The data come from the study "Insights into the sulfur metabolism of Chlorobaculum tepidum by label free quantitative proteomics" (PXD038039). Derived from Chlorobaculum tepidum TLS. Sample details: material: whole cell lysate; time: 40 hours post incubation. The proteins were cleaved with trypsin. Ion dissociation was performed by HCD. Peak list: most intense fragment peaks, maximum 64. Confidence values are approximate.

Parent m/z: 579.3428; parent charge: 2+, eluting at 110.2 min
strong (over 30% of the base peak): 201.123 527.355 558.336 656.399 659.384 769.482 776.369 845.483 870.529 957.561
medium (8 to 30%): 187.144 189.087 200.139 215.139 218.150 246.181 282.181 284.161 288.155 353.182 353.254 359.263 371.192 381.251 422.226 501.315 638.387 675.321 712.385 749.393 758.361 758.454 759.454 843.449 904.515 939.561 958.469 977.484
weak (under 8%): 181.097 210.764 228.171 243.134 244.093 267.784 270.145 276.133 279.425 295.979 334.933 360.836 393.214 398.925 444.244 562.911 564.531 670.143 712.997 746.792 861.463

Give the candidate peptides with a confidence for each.
SLSTLEPALVK, probability 0.99

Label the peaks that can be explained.
187.144 -> internal TL-CO, 189.087 -> internal ST, 201.123 -> b2, 215.139 -> internal TL, 228.171 -> y2-H2O, 243.134 -> internal LE, 246.181 -> y2, 270.145 -> b3-H2O, 282.181 -> internal PAL, 288.155 -> b3, 359.263 -> y3, 371.192 -> b4-H2O, 381.251 -> internal PALV, 527.355 -> y5, 638.387 -> y6-H2O, 656.399 -> y6, 769.482 -> y7, 870.529 -> y8, 957.561 -> y9
Likely interfering peptide: FRAGQDTISVTGNVLR [z=3] - 501.315 -> y4, 558.336 -> y5, 659.384 -> y6, 675.321 -> b6, 758.454 -> y7, 776.369 -> b7, 845.483 -> y8